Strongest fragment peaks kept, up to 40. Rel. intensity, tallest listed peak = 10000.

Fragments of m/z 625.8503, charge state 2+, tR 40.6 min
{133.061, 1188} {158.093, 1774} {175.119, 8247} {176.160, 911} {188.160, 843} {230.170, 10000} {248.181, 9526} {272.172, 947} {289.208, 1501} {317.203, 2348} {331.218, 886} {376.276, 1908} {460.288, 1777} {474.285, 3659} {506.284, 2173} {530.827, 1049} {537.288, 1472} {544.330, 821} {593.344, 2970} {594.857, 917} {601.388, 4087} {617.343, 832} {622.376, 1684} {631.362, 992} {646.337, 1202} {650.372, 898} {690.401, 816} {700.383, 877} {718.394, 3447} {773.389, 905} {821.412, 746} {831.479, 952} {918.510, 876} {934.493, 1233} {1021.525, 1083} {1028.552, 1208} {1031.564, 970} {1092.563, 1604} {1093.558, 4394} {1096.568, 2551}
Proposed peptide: [TMT6plex]-SLNSSISSAR (high)
Elemental formula: C48[13C]4H92N15[15N]O19
Mass error: +2.5 ppm
Backbone bonds with an ion: 8 of 9
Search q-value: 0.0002
Protein match: Microtubule-associated protein 2 (Map2, P20357)
Position in protein: 1569-1578
Neutral mass: 1249.686 Da
Order not shown by the fragments: S8-A9
Assignments: [(158.093, "y1-NH3"), (175.119, "y1"), (230.170, "whole tag"), (289.208, "a1"), (317.203, "b1"), (544.330, "b3"), (617.343, "parent-NH3++"), (631.362, "b4"), (690.401, "a5"), (700.383, "b5-H2O"), (718.394, "b5"), (821.412, "y8"), (831.479, "b6"), (918.510, "b7"), (934.493, "y9")]

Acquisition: Organism of origin: Mus musculus. Conditions of this sample: material: spinal cord, Triton X-100 insoluble fraction; extract: 0.5% Triton X-100 insoluble fraction. Digestion was done with trypsin. Spectrometer: Orbitrap Fusion Lumos.